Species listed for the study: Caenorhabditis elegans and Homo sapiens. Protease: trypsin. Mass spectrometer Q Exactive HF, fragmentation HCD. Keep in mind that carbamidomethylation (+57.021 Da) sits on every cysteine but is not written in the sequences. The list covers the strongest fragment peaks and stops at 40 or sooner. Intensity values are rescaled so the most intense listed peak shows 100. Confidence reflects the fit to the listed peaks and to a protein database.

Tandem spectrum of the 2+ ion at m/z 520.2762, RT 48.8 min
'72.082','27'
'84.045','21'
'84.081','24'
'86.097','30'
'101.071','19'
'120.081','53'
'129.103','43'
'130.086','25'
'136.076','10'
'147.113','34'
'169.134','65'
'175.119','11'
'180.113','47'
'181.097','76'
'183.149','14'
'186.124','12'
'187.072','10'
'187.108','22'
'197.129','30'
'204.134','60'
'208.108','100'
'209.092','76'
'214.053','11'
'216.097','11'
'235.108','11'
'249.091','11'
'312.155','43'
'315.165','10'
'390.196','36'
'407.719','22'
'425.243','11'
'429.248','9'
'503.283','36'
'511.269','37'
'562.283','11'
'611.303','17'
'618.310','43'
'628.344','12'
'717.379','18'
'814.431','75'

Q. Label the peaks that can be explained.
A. y1 (147.113) | y2 (204.134) | y4 (390.196) | y5 (503.283) | y6 (618.310) | y7 (717.379) | y8 (814.431) | y8^2+ (407.719) | y1-H2O (129.103) | y1-NH3 (130.086) | y2-H2O (186.124) | y2-NH3 (187.108) | y3-H2O (315.165) | b2-H2O (208.108) | b2-NH3 (209.092) | a1 (101.071) | precursor-H2O^2+ (511.269) | internal PV-CO (169.134) | internal GE (187.072) | internal PV (197.129) | internal PVD (312.155) | internal PVDL (425.243) | internal PVDLGE (611.303) | V immonium (72.082) | E-H2O immonium (84.045) | K-NH3 immonium (84.081) | L/I immonium (86.097)

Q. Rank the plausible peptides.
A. {"QPPVDLGEGK": "99%"}

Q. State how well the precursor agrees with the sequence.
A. From the calculated m/z, 520.2746, an error of +3.1 ppm follows.

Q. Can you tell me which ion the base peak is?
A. Assignment for m/z 208.108: b2-H2O, i.e. the first 2 residues (QP), charge 1+ after loss of water.